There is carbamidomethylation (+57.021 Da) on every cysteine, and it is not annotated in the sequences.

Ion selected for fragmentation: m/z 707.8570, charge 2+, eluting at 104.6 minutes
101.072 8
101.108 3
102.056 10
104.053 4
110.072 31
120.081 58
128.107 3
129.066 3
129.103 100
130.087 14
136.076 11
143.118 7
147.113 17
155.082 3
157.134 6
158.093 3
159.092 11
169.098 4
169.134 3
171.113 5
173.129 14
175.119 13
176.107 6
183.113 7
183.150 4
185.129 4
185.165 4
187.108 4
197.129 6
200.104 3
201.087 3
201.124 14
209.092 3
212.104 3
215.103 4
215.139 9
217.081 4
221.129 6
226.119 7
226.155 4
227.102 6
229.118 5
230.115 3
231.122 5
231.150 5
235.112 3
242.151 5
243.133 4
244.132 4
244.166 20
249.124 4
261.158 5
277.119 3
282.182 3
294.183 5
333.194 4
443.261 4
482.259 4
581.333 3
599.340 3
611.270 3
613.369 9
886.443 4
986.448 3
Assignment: VTVEDLFSDDFK
Chance of being right: 90%
Calculated mass: 1413.6664 Da
From protein: A-type potassium channel modulatory protein DPP6 (DPP6, A0ABI7VU36)
Protein positions: 131-142
Neutral mass: 1413.699 Da
Peaks accounted for: 129.103 y1-H2O | 120.081 Imm-F | 147.113 y1 | 201.124 b2 | 130.087 y1-NH3 | 173.129 a2 | 102.056 Imm-E | 183.113 b2-H2O | 294.183 y2 | 101.108 Imm-K | 611.270 y5 | 282.182 b3-H2O | 986.448 y8

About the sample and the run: Taxonomy: Felis catus. Sample conditions: material: brain tissue; health: healthy. Cleaved with trypsin. Spectra were acquired by HCD fragmentation; the instrument was Q Exactive HF.